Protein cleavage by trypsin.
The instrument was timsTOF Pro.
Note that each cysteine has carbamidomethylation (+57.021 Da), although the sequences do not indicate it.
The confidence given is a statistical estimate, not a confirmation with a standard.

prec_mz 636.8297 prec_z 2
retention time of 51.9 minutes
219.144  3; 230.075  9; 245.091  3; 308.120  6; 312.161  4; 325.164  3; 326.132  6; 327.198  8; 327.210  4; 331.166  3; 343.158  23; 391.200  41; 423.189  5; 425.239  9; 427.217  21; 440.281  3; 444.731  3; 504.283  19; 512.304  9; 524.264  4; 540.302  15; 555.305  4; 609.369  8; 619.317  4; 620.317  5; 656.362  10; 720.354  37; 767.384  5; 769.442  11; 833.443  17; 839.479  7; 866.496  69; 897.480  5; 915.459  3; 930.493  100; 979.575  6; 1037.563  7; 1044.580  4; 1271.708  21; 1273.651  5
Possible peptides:
1) NDLPITDLPM(ox)K 0.99
Molecular formula: C55H93N13O19S | Calculated mass: 1271.6431 Da | Mass error: +1.3 ppm | Explained intensity: 74% | Precursor neutral mass: 1271.645 Da | Residues whose order the peaks leave open: N1-D2, P9-K11
Fragment assignments:
mz,ion
391.200,y3
504.283,y4
619.317,y5
720.354,y6
833.443,y7
930.493,y8
230.075,b2
343.158,b3
656.362,y6-CH4SO
769.442,y7-CH4SO
866.496,y8-CH4SO
979.575,y9-CH4SO
326.132,b3-NH3
423.189,b4-NH3
427.217,int PITD
540.302,int PITDL